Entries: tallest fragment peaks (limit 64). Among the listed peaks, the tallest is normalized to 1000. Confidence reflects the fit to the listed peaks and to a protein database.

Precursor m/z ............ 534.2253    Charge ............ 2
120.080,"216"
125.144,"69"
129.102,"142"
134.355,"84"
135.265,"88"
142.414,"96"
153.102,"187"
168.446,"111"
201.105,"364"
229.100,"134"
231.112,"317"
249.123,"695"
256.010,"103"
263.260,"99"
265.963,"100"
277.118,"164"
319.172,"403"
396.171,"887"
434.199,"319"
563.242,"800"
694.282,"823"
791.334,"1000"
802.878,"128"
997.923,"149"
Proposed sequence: EFPMEDSGR - 99%
Mods: none
Precursor mass error: -2.7 ppm
Intensity explained: 78%
Backbone bonds with an ion: 5 of 8
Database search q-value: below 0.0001
Protein: NADH-quinone oxidoreductase subunit C (nuoC, A5FKI8)
Location: 150-158
Species: Flavobacterium johnsoniae
Precursor neutral mass: 1066.436 Da
Order taken from the database: E1-F2, S7-R9
Interpreted peaks: 120.080 -> imm(F) | 201.105 -> int. PM-CO | 229.100 -> int. PM | 249.123 -> a2 | 277.118 -> b2 | 319.172 -> y3 | 396.171 -> y7++ | 434.199 -> y4 | 563.242 -> y5 | 694.282 -> y6 | 791.334 -> y7

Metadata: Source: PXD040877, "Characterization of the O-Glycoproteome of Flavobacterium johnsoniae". The sample was sourced from Flavobacterium johnsoniae UW101. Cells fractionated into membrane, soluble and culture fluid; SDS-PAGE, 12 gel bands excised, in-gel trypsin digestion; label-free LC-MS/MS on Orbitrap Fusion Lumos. Recorded for this sample: strain: UW101; extract: SDS-PAGE gel bands, trypsin digest. Enzyme used for proteolysis: trypsin. Mass spectrometer used: Orbitrap Fusion Lumos.